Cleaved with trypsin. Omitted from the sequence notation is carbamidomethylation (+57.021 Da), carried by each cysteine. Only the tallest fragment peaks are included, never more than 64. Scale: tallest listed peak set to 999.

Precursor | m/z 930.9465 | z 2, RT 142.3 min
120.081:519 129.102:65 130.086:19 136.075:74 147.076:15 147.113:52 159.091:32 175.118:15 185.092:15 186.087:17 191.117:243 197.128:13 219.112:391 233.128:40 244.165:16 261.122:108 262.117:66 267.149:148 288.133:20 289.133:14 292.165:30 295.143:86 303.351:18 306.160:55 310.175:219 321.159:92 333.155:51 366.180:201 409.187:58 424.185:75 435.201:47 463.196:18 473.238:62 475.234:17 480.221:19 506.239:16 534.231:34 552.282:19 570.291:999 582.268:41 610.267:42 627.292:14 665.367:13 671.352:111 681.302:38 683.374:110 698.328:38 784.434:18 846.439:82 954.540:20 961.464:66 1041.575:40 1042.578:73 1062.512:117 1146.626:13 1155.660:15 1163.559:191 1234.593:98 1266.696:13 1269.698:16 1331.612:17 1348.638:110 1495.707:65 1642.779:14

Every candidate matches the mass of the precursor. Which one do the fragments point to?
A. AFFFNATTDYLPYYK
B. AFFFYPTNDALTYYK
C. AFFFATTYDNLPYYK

The answer is A.

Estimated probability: 0.99
Fragment annotation:
| m/z | ion |
|---|---|
| 147.113 | y1 +K |
| 310.175 | y2 +Y |
| 473.238 | y3 +Y |
| 570.291 | y4 +P |
| 683.374 | y5 +L |
| 846.439 | y6 +Y |
| 961.464 | y7 +D |
| 1062.512 | y8 +T |
| 1163.559 | y9 +T |
| 1234.593 | y10 +A |
| 1348.638 | y11 +N |
| 1495.707 | y12 +F |
| 1642.779 | y13 +F |
| 219.112 | b2 +AF |
| 366.180 | b3 +F |
| 627.292 | b5 +FN |
| 698.328 | b6 +A |
| 129.102 | y1-H2O |
| 130.086 | y1-NH3 |
| 292.165 | y2-H2O |
| 552.282 | y4-H2O |
| 1331.612 | y11-NH3 |
| 610.267 | b5-NH3 |
| 681.302 | b6-NH3 |
| 191.117 | a2 |
| 186.087 | internal NA |
| 233.128 | internal PY-CO |
| 261.122 | internal PY |
| 262.117 | internal FN |
| 267.149 | internal FF-CO |
| 295.143 | internal FF |
| 333.155 | internal FNA |
| 409.187 | internal FFN |
| 424.185 | internal PYY |
| 480.221 | internal FFNA |
| 120.081 | imm F |
| 136.075 | imm Y |